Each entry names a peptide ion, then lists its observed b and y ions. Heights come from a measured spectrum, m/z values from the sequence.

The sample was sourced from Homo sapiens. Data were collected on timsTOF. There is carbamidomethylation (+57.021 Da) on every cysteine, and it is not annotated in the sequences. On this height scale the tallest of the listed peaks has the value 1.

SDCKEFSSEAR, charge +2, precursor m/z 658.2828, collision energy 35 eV
203.066=0.011 b2
246.156=0.126 y2
363.097=0.325 b3
375.199=0.094 y3
462.231=0.112 y4
491.192=0.053 b4
549.263=0.737 y5
620.234=0.260 b5
696.331=0.750 y6
767.303=0.138 b6
825.374=1.000 y7
854.335=0.073 b7
941.367=0.053 b8
953.469=0.083 y8
1070.410=0.086 b9
1113.499=0.035 y9

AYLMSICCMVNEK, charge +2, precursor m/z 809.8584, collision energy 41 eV
235.108=0.750 b2
348.192=1.000 b3
390.198=0.578 y3
479.232=0.500 b4
489.267=0.638 y4
566.264=0.388 b5
620.307=0.854 y5
679.348=0.604 b6
780.338=0.405 y6
940.369=0.819 y7
999.410=0.345 b8
1053.453=0.362 y8
1140.485=0.957 y9
1271.525=0.190 y10

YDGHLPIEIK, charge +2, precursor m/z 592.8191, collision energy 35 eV
260.197=0.520 y2
336.119=0.272 b3
389.239=0.157 y3
473.178=0.417 b4
502.324=0.208 y4
586.262=0.544 b5
599.376=1.000 y5
683.315=0.290 b6
712.460=0.338 y6
796.399=0.254 b7
849.519=0.060 y7
906.541=0.163 y8
925.441=0.317 b8
1021.568=0.251 y9
1038.526=0.181 b9

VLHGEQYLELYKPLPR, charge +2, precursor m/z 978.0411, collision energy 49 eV
272.172=0.495 y2
350.219=0.515 b3
407.240=0.657 b4
482.309=1.000 y4
536.283=0.687 b5
610.404=0.515 y5
664.341=0.849 b6
773.467=0.222 y6
827.405=0.626 b7
886.551=0.444 y7
940.489=0.313 b8
1069.531=0.434 b9
1182.615=0.293 b10

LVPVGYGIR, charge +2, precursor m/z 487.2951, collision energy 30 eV
310.213=0.085 b3
345.224=0.102 y3
508.288=0.080 y4
565.309=1.000 y5
664.378=0.909 y6
761.430=0.625 y7
860.499=0.039 y8

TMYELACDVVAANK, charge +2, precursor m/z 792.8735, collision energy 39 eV
233.095=1.000 b2
261.156=0.342 y2
332.193=0.267 y3
396.159=0.542 b3
403.230=0.458 y4
502.298=0.283 y5
525.201=0.350 b4
601.367=0.600 y6
709.323=0.083 b6
716.394=0.200 y7
876.424=0.900 y8
947.461=0.900 y9
1060.546=0.300 y10
1189.588=0.683 y11
1253.554=0.158 b11

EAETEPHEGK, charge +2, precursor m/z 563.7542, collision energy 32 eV
204.134=0.527 y2
330.130=0.521 b3
333.177=0.551 y3
431.177=0.617 b4
470.236=0.515 y4
560.220=0.473 b5
567.289=1.000 y5
696.331=0.389 y6
797.379=0.413 y7
926.421=0.228 y8

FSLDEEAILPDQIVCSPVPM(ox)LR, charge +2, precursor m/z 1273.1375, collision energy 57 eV
435.238=0.713 y3
463.219=0.792 b4
532.291=1.000 y4
721.304=0.218 b6
728.412=0.634 y6
792.341=0.446 b7
815.444=0.089 y7
905.425=0.446 b8
1018.509=0.544 b9
1527.766=0.604 y13